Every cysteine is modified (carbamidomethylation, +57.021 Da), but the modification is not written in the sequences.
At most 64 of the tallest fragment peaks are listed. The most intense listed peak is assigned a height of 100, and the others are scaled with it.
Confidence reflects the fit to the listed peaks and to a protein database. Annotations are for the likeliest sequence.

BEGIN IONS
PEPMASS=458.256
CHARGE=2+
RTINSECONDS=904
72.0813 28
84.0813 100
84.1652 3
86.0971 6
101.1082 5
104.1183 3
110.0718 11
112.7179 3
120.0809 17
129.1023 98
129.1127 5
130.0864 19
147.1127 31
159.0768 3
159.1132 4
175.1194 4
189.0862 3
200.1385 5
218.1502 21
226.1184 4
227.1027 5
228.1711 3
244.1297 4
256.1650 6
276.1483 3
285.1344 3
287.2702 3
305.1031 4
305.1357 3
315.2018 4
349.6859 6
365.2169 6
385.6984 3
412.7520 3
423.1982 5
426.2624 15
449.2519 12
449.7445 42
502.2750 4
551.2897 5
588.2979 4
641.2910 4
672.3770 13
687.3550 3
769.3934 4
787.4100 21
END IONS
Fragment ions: 147.1127 (y1 +K), 218.1502 (y2 +A), 365.2169 (y3 +F), 502.2750 (y4 +H), 672.3770 (y6 +GI), 787.4100 (y7 +D), 244.1297 (b2 +KD), 551.2897 (b5 +GIH), 276.1483 (b5 2+), 349.6859 (b6 2+ +F), 769.3934 (b7 +A), 129.1023 (y1-H2O), 130.0864 (y1-NH3), 200.1385 (y2-H2O), 385.6984 (y7-NH3 2+), 226.1184 (b2-H2O), 227.1027 (b2-NH3), 101.1082 (a1), 449.2519 (precursor-H2O 2+), 449.7445 (precursor-NH3 2+), 285.1344 (internal HF), 423.1982 (internal DGIH), 84.0813 (immonium K-NH3), 86.0971 (immonium L/I), 110.0718 (immonium H), 120.0809 (immonium F)
Sequence: KDGIHFAK
ID confidence: 0.99
Modified residues: none; Monoisotopic mass: 914.4974 Da; Bonds covered: 6 of 7; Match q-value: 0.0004; Protein: Fructose-bisphosphate aldolase (PSYICH_LOCUS3347, A0A9P0G9X2); Protein positions: 140-147; Order not shown by the fragments: G3-I4

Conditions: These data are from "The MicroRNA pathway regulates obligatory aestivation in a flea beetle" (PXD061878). The sample originates from Psylliodes chrysocephalus. Sample conditions: material: whole body, adult females (pool of 4). Enzymatic digestion was performed using trypsin. Acquired on Q Exactive with HCD.